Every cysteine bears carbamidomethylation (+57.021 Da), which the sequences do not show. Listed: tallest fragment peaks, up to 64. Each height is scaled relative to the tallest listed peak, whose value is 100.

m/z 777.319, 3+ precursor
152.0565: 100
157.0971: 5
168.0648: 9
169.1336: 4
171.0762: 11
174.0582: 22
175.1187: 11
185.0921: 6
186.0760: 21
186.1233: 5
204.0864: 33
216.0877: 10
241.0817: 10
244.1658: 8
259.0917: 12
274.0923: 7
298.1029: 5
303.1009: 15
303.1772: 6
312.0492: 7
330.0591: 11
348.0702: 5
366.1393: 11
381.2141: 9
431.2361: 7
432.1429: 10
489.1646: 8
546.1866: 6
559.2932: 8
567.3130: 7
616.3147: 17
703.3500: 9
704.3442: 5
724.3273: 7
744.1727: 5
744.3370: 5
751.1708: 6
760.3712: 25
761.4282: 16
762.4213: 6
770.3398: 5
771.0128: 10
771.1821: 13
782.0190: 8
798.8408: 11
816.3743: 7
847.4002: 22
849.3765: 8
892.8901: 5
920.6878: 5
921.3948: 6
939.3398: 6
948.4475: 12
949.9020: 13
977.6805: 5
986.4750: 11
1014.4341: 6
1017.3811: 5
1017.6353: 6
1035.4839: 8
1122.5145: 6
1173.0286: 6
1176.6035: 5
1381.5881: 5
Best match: [Acetyl]-MEEGGSTGSAGSDSSTSGSGGAQQR
Confidence in the match: secure, 99%
Modified residues: acetylation on the N-terminus; Monoisotopic mass: 2328.9360 Da; Cleavages seen: 20 of 24; Stretches of unproven order: S9-A10, G11-D13, G21-A22
Labelled peaks:
* 175.12 = y1
* 303.18 = y2
* 431.24 = y3
* 559.29 = y5
* 616.31 = y6
* 703.35 = y7
* 760.37 = y8
* 847.40 = y9
* 948.45 = y10
* 1035.48 = y11
* 1122.51 = y12
* 1381.59 = y15
* 770.34 = y17²⁺
* 798.84 = y18²⁺
* 849.38 = y19²⁺
* 892.89 = y20²⁺
* 921.39 = y21²⁺
* 949.90 = y22²⁺
* 1014.43 = y23²⁺
* 174.06 = b1
* 303.10 = b2
* 432.14 = b3
* 489.16 = b4
* 546.19 = b5

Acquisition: enzyme=trypsin. Fragmented by HCD.